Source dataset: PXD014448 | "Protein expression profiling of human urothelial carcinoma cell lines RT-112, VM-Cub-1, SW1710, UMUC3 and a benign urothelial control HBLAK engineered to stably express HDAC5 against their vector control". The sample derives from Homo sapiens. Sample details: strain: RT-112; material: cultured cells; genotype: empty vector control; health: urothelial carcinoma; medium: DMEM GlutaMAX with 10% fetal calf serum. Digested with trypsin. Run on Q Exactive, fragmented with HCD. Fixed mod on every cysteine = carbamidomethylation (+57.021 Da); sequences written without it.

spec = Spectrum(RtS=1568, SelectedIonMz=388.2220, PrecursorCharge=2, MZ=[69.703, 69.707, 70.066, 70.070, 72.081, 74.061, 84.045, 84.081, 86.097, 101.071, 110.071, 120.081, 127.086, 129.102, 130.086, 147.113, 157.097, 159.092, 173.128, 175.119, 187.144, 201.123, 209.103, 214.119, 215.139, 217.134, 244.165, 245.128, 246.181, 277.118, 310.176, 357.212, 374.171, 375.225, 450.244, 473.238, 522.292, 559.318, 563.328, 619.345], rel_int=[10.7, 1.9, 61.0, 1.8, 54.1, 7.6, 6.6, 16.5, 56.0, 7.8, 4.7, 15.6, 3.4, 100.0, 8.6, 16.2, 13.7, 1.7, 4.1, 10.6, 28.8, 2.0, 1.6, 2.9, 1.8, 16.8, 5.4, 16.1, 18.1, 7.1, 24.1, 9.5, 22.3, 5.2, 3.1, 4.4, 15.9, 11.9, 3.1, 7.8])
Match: GVPFEVK
Probability correct: 0.99
Modifications: none; Elemental formula: C37H58N8O10; Precursor mass error: +2.4 ppm; Cleavages seen: 5 of 6; Protein: Aminoacyl tRNA synthase complex-interacting multifunctional protein 1 (AIMP1, Q12904); Protein positions: 290-296; Neutral mass: 774.429 Da; Residues whose order the peaks leave open: G1-V2
Peak labels: 70.066 [immonium P], 72.081 [immonium V], 84.045 [immonium E-H2O], 84.081 [immonium K-NH3], 120.081 [immonium F], 129.102 [a2], 130.086 [y1-NH3], 147.113 [y1], 157.097 [b2], 217.134 [internal PF-CO], 245.128 [internal PF], 246.181 [y2], 277.118 [internal FE], 310.176 [y5 2+], 357.212 [y3-H2O], 374.171 [internal PFE], 375.225 [y3], 473.238 [internal VPFE], 522.292 [y4], 619.345 [y5]